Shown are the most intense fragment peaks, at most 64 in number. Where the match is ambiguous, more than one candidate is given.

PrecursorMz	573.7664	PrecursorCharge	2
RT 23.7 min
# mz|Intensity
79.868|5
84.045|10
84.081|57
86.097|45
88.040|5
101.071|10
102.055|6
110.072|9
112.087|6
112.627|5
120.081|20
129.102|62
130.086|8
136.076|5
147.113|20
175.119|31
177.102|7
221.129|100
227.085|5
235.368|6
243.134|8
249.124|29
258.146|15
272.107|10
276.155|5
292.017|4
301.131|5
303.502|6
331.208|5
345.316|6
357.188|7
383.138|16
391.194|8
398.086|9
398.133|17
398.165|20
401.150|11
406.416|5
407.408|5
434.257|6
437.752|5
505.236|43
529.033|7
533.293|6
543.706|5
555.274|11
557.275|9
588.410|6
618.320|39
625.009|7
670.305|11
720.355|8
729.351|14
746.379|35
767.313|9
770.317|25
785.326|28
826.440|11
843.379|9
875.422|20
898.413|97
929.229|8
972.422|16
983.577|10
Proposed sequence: C[+39.9949]KEQLNSER (75%)
Neutral mass: 1145.518 Da
Fragment assignments: K-NH3 immonium 84.081, L/I immonium 86.097, y4 505.236, y5 618.320, y6 746.379, y1 175.119, y7 875.422, b3-H2O 383.138, b8 972.422, y6-NH3 729.351, b3 401.150, b2 272.107, Q immonium 101.071, E-H2O immonium 84.045, y3 391.194, R-NH3 immonium 112.087, E immonium 102.055

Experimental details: Taxonomy: Schistosoma mansoni. Experimental condition: material: esophageal fragment; time: adult, 45 days after mouse infection. Protein cleavage by trypsin.